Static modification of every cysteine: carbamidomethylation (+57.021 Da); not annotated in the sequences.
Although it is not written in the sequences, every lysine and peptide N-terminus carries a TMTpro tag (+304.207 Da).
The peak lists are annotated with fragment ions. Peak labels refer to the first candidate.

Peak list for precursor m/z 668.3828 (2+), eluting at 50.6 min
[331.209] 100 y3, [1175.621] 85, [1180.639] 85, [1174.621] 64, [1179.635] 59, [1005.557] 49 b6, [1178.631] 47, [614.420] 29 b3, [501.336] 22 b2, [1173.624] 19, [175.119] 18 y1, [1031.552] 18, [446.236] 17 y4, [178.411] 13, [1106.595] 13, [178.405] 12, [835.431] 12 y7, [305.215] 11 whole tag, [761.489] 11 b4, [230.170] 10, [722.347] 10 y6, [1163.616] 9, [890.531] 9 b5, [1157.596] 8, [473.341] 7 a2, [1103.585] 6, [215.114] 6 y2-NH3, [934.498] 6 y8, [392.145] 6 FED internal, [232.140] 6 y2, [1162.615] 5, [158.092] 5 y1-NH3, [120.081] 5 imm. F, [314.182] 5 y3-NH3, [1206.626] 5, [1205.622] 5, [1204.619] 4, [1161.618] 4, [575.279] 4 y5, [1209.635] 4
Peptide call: PVIFEDVGR (0.99)
PTMs: only the fixed ones | Theoretical neutral mass: 1334.7519 Da | Precursor mass error: -0.6 ppm | Bonds covered: 8 of 8 | Protein: Mitochondrial-processing peptidase subunit alpha (PMPCA, Q10713) | Taxon: Homo sapiens | Measured neutral mass: 1334.751 Da

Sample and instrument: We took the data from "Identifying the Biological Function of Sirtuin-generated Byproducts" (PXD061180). The sample was obtained from Homo sapiens. Conditions of this sample: strain: HCT116; material: cell lysate; extract: soluble fraction after 48-58 °C heat gradient; multiplexed treatments: water control, O-acetyl-ADP-ribose, ADP-ribose, nicotinamide, NAD, AMP (1 mM each). Proteolysis was carried out with trypsin. Mass spectrometer: Orbitrap Fusion Lumos. Fragmentation method: HCD.